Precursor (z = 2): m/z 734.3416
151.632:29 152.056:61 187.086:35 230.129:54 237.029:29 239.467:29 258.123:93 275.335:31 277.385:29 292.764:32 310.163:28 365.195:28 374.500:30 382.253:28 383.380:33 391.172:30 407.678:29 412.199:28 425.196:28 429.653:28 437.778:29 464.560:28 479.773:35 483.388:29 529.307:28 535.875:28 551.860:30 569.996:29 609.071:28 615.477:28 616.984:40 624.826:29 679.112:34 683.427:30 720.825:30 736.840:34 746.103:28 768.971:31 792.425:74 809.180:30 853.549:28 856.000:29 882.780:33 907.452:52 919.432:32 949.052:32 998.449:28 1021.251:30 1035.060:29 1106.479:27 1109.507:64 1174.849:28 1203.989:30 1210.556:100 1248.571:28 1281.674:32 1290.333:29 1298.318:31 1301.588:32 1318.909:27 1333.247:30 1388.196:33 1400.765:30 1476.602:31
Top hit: AWTSDDPTVNSFK
Posterior probability: 90%
Formula: C65H94N16O23 | Explained intensity: 20% | Bonds covered: 4 of 12 | Neutral mass: 1466.669 Da
Assigned peaks: a2 230.129; b2 258.123; y7 792.425; y8 907.452; y10 1109.507; y11 1210.556

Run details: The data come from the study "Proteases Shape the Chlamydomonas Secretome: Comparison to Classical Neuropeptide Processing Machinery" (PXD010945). Organism(s): Chlamydomonas reinhardtii. Sample details: material: soluble secretome of mating gametes; extract: SDS-PAGE gel slice, tryptic digest. Proteolysis: trypsin. MS used: Orbitrap Fusion.